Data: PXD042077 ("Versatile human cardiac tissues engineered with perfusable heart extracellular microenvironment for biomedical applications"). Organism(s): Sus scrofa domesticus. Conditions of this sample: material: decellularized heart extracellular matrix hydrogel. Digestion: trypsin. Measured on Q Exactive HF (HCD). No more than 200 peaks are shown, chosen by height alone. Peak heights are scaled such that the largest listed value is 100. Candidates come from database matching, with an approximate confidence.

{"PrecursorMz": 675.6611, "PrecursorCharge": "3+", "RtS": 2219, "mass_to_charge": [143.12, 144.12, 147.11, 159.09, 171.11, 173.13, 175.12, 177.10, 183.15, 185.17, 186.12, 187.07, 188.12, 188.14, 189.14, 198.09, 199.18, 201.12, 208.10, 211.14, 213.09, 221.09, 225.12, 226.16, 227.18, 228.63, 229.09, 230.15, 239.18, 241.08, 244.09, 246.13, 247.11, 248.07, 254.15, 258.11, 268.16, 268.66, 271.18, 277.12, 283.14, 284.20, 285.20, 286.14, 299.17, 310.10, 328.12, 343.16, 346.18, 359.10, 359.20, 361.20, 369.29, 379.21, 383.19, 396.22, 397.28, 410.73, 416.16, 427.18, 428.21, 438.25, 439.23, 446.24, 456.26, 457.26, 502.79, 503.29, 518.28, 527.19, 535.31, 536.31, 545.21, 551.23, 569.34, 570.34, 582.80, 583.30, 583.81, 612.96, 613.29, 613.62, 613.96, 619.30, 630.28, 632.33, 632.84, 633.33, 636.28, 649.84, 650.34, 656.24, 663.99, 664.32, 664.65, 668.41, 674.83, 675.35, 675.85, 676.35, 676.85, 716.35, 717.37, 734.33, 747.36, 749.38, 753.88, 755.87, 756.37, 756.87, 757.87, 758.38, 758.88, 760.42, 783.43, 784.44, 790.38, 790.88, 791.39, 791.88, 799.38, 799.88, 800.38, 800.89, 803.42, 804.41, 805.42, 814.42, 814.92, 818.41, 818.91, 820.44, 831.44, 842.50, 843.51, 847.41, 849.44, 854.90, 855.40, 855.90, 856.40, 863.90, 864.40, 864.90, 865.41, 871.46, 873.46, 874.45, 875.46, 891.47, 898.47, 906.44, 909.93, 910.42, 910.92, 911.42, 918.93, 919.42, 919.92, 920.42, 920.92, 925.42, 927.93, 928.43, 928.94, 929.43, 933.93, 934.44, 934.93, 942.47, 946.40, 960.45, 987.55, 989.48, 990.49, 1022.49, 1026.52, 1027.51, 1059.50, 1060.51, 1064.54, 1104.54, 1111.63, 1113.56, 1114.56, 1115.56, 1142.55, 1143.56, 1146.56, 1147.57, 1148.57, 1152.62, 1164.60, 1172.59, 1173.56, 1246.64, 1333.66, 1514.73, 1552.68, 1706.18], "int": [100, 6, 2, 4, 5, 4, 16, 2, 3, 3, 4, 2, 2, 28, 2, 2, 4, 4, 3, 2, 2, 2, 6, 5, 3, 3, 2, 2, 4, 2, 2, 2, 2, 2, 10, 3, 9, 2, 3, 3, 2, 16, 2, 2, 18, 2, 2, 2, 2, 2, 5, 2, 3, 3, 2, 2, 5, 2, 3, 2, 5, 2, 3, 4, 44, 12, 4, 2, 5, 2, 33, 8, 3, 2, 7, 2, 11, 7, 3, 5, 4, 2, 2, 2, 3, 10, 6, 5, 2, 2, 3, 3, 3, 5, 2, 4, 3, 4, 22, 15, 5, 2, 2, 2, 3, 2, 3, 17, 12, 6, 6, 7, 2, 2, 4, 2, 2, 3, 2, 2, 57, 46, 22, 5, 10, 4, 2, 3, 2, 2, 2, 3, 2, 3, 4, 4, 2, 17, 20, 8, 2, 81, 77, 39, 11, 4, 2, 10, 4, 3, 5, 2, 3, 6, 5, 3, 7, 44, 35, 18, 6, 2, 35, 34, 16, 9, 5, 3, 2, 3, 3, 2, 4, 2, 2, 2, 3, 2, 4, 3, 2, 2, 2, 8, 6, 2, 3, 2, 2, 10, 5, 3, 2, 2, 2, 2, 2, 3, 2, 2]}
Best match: [Carbamidomethyl]-LQESC[Carbamidomethyl]SVC[Carbamidomethyl]LAGLDGFRR (0.85)
Modified residues: carbamidomethylation on the N-terminus, carbamidomethylation on C5 and carbamidomethylation on C8
Precursor error: +2.3 ppm
Explained intensity: 65%
Bonds covered: 12 of 16
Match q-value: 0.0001
Ion assignments: a1+ 143.12 | a1+ isotope 144.12 | b1+ 171.11 | y1+ 175.12 | SC[Carbamidomethyl] internal 248.07 | QE internal 258.11 | y4++ 268.16 | y4++ isotope 268.66 | a2+ 271.18 | GLD internal 286.14 | b2+ 299.17 | GLDG internal 343.16 | GFR internal 361.20 | y7++ 410.73 | b3+ 428.21 | y8++ 446.24 | y9++ 502.79 | y9++ isotope 503.29 | y4-NH3+ 518.28 | y4+ 535.31 | y4+ isotope 536.31 | y10++ 582.80 | y10++ isotope 583.30 | y10++ 2nd isotope 583.81 | y11++ 632.33 | y11++ isotope 632.84 | y5+ 650.34 | y13++ 755.87 | y13++ isotope 756.37 | y13++ 2nd isotope 756.87 | y14-H2O++ 790.38 | y14-H2O++ isotope 790.88 | y14++ 799.38 | y14++ isotope 799.88 | y14++ 2nd isotope 800.38 | y14++ 3rd isotope 800.89 | y7-NH3+ 803.42 | y7-NH3+ isotope 804.41 | y7-NH3+ 2nd isotope 805.42 | y7+ 820.44 | y15-H2O++ 854.90 | y15-H2O++ isotope 855.40 | y15-H2O++ 2nd isotope 855.90 | y15-H2O++ 3rd isotope 856.40 | y15++ 863.90 | y15++ isotope 864.40 | y15++ 2nd isotope 864.90 | y15++ 3rd isotope 865.41 | y8-NH3+ 874.45 | y16-H2O++ 918.93 | y16-NH3++ 919.42 | y16-NH3++ isotope 919.92 | y16-NH3++ 2nd isotope 920.42 | y16-NH3++ 3rd isotope 920.92 | y16++ 927.93 | y16++ isotope 928.43 | y16++ 2nd isotope 928.94 | y16++ 3rd isotope 929.43 | y9-NH3+ 987.55 | y10-NH3+ 1147.57 | y10-NH3+ isotope 1148.57 | y10+ 1164.60 | y11-NH3+ 1246.64